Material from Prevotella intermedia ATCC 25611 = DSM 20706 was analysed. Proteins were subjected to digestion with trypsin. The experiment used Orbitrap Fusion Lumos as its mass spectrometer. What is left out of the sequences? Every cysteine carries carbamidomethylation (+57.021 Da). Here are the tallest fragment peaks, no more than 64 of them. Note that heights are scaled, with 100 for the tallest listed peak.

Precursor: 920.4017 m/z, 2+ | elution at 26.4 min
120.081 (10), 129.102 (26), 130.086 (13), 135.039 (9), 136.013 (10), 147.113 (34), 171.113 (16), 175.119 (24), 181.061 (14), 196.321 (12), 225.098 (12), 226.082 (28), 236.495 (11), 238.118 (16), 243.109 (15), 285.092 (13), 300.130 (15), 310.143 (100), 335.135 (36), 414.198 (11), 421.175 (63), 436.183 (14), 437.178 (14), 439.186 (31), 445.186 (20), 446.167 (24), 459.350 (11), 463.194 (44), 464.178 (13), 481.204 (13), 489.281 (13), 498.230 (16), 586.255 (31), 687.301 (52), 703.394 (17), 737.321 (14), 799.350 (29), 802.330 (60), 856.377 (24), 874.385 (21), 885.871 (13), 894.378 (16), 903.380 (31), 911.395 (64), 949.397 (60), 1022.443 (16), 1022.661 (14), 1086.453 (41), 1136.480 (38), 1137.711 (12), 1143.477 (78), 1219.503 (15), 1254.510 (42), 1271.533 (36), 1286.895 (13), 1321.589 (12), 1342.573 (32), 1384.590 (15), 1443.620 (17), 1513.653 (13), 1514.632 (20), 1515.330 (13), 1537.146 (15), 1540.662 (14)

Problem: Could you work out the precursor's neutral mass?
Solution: The neutral mass is 1838.789 Da, from (m/z − 1.00728) × 2.

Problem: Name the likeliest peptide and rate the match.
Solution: QNGPTAQGHFDTFEM[Dioxidation]K
Reliability: 90%

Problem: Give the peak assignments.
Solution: 120.081 (immonium F) | 129.102 (y1-H2O+) | 130.086 (y1-NH3+) | 147.113 (y1+) | 225.098 (b2-H2O+) | 226.082 (b2-NH3+) | 243.109 (b2+) | 300.130 (b3+) | 310.143 (y2+) | 421.175 (y3-H2O+) | 439.186 (y3+) | 481.204 (b5-NH3+) | 498.230 (b5+) | 586.255 (y4+) | 687.301 (y5+) | 737.321 (b8-NH3+) | 799.350 (y14++) | 802.330 (y6+) | 856.377 (y15++) | 874.385 (b9-NH3+) | 911.395 (precursor-H2O++) | 949.397 (y7+) | 1086.453 (y8+) | 1136.480 (b11-NH3+) | 1143.477 (y9+) | 1254.510 (y10-NH3+) | 1271.533 (y10+) | 1342.573 (y11+) | 1384.590 (b13-NH3+) | 1443.620 (y12+) | 1540.662 (y13+)

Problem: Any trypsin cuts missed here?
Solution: Zero.

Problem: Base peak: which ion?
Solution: The m/z 310.143 peak is y2+, meaning the last 2 residues (MK), charge 1+.

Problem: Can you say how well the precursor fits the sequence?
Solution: The calculated value is m/z 920.4020, and the resulting error is -0.3 ppm.